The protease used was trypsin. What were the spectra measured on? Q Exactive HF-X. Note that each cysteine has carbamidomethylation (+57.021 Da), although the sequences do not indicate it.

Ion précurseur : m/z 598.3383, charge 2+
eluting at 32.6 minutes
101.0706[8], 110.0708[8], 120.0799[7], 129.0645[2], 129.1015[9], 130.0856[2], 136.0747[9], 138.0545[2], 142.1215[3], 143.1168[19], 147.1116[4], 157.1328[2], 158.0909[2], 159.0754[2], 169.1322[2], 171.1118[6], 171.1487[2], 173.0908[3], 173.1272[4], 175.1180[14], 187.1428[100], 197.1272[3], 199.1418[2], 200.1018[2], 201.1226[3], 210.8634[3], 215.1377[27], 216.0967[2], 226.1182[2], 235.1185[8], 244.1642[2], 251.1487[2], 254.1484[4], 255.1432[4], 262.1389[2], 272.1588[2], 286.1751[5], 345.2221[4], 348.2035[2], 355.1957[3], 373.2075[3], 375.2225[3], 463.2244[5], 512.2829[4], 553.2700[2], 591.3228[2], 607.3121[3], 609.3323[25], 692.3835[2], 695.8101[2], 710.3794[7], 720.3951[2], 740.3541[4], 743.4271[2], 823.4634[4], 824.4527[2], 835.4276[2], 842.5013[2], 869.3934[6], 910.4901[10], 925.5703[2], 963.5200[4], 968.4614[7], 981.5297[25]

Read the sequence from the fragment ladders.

The precursor ion (m/z 598.3383, charge 2+) has a neutral mass of 1194.662 Da.

y ladder (C-terminus first), start = water + proton (19.018):
y1 147.1116: +128.0938 = K
y2 262.1389: +115.0273 = D
y3 375.2225: +113.0836 = L/I
y4 512.2829: +137.0604 = H
y5 609.3323: +97.0494 = P
y6 710.3794: +101.0471 = T
y7 823.4634: +113.0840 = L/I
y8 910.4901: +87.0267 = S
y9 981.5297: +71.0396 = A
Spacing between the final y ion and MH+: 214.14 = possibly L/I + T

b ladder, starting at 1.007 for a proton, read from the N-terminus:
b2 215.1377: +214.1304 = possibly L/I + T
b3 286.1751: +71.0374 = A
b4 373.2075: +87.0324 = S

Putting the steps together: (214.1304 Da)ASLTPHLDK. This is not a full sequence. L = Leu or Ile.

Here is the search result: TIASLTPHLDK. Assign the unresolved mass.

214.1304 = TI (calculated 214.132)
Total: 1194.661 Da calculated, 1194.662 Da from the precursor.

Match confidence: very strong, 99%
Peak labels:
110.0708  H immonium
129.1015  y1-H2O
130.0856  y1-NH3
147.1116  y1
159.0754  int AS
173.1272  int SL-CO
187.1428  a2
197.1272  b2-H2O
201.1226  int SL
215.1377  b2
235.1185  int PH
251.1487  int HL
254.1484  int IAS-H2O
262.1389  y2
272.1588  int IAS
286.1751  b3
348.2035  int PHL
355.1957  b4-H2O
373.2075  b4
375.2225  y3
463.2244  int PHLD
512.2829  y4
591.3228  y5-H2O
609.3323  y5
710.3794  y6
823.4634  y7
910.4901  y8
963.5200  y9-H2O
981.5297  y9